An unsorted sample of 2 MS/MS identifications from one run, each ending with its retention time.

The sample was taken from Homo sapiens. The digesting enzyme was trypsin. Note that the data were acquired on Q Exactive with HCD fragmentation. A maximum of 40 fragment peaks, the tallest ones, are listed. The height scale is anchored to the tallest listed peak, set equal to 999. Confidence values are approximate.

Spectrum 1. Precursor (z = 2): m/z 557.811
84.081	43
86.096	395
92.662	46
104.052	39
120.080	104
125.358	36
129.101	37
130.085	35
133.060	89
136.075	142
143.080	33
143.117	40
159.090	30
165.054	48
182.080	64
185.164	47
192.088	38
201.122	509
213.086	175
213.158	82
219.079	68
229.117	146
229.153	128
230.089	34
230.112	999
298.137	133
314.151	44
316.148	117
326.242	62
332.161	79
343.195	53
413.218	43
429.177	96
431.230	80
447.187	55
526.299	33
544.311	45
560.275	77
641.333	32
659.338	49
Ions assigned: 230.112 is y_2; 201.122 is a_2; 86.096 is imm(L/I); 213.086 is y_2-NH3; 229.117 is b_2; 298.137 is b_3-H2O; 316.148 is b_3; 429.177 is b_4-H2O; 133.060 is y_1; 213.158 is IV internal; 431.230 is SMIV internal; 332.161 is LSM internal; 560.275 is b_5; 219.079 is SM internal; 326.242 is IVL internal; 447.187 is b_4; 343.195 is y_3; 659.338 is b_6; 185.164 is IV-CO internal; 314.151 is LSM-H2O internal; 104.052 is imm(M); 641.333 is b_6-H2O
Candidates:
#1 DLSMIVLLPN	confident, 99%
tR = 80.3 min

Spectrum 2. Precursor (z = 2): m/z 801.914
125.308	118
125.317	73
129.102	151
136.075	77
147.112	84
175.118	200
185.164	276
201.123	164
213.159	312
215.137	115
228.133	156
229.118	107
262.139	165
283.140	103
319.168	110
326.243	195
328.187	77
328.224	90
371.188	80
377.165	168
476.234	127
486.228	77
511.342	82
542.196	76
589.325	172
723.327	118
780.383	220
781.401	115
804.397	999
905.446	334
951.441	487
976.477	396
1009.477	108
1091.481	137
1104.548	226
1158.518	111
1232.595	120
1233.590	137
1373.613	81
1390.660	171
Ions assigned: 804.397 is y_8; 976.477 is y_10; 905.446 is y_9; 213.159 is b_2; 185.164 is a_2; 1104.548 is y_11; 175.118 is y_1; 1390.660 is y_14; 1233.590 is y_12 isotope; 1232.595 is y_12; 319.168 is y_3; 136.075 is imm(Y); 486.228 is PGPAY internal
Candidates:
#1 VIGTQQATPGPAYSGR	confident, 99%
tR = 28.2 min